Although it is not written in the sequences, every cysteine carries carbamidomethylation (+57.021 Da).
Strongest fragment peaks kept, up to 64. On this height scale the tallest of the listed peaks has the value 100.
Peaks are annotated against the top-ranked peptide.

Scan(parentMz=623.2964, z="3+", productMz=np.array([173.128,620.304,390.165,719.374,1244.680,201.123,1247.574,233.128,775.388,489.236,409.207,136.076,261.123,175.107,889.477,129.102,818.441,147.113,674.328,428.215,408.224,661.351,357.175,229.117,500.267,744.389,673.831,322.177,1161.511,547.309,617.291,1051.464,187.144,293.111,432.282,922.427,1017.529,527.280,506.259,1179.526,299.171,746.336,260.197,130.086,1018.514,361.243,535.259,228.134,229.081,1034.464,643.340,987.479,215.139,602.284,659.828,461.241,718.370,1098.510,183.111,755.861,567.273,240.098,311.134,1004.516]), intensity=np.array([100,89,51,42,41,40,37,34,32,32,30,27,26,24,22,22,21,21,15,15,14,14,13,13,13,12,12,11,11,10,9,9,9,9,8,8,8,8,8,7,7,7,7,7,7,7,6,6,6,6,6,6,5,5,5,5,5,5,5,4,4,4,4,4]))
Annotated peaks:
147.113	y1
260.197	y2
361.243	y3
432.282	y4
547.309	y5
661.351	y6
775.388	y7
922.427	y8
1051.464	y9
1179.526	y10
201.123	b2
461.241	b4
129.102	y1-H2O
130.086	y1-NH3
643.340	y6-H2O
322.177	y6-H2O²⁺
987.479	y9-CH4SO
1161.511	y10-H2O
183.111	b2-H2O
173.128	a2
617.291	parent-H2O³⁺
357.175	int EVQ
390.165	int PYE
489.236	int PYEV
746.336	int PYEVQE
136.076	Imm-Y
Suggested sequence: SLPYEVQEM[Oxidation]NNDATLK (0.99)
Molecular formula: C79H126N20O30S
Mass error: +0.2 ppm
Intensity explained: 45%
Cleavages seen: 12 of 15
Protein match: Carboxyl-terminal processing protease (SAMN05444388_101511, A0A1M5GQG6)
Organism: Flavobacterium johnsoniae
Precursor neutral mass: 1866.867 Da

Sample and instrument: Sample source (organism): Flavobacterium johnsoniae. Protein digestion was performed with trypsin. Data were collected on Q Exactive Plus. Processing: isotope clusters collapsed and converted to charge 1; other peaks left as measured.